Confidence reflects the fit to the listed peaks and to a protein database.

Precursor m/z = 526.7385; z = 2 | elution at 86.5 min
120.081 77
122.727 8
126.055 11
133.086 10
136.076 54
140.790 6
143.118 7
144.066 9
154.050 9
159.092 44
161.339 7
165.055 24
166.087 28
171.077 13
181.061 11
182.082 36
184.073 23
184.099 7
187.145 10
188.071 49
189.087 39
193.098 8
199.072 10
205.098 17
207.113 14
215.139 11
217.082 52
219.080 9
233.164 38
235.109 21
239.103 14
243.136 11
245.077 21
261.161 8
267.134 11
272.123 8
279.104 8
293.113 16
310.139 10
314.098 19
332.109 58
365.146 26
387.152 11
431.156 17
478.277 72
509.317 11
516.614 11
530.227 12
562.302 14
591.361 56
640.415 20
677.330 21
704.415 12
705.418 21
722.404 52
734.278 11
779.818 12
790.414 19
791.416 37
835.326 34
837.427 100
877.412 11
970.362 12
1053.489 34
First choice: DEWVNVQY
Confidence in the match: fairly confident
Modifications: none; Formula: C48H65N11O16; Monoisotopic mass: 1051.4611 Da; Protein's organism: Homo sapiens; Precursor neutral mass: 1051.462 Da
Interpreted peaks: 136.076 [Imm-Y]; 159.092 [Imm-W]; 182.082 [y(1)]; 217.082 [a(2)]; 245.077 [b(2)]; 293.113 [y(2)-17]; 310.139 [y(2)]; 431.156 [b(3)]; 530.227 [b(4)]
Probable co-eluting peptide: SEDMLGRVF (2+, m/z 527.26): 166.087 [y(1)]; 332.109 [b(3)]; 478.277 [y(4)]; 591.361 [y(5)]; 722.404 [y(6)]; 837.427 [y(7)]

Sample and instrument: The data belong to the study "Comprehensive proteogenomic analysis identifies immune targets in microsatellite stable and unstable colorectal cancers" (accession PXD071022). The biological material was derived from Homo sapiens. Recorded for this sample: material: primary tumor tissue (large intestine); clinical group: colorectal adenocarcinoma; extract: HLA class I peptides (W6/32 immunoprecipitation). Digestion: none; peptides measured without protease treatment. Instrument: Orbitrap Ascend.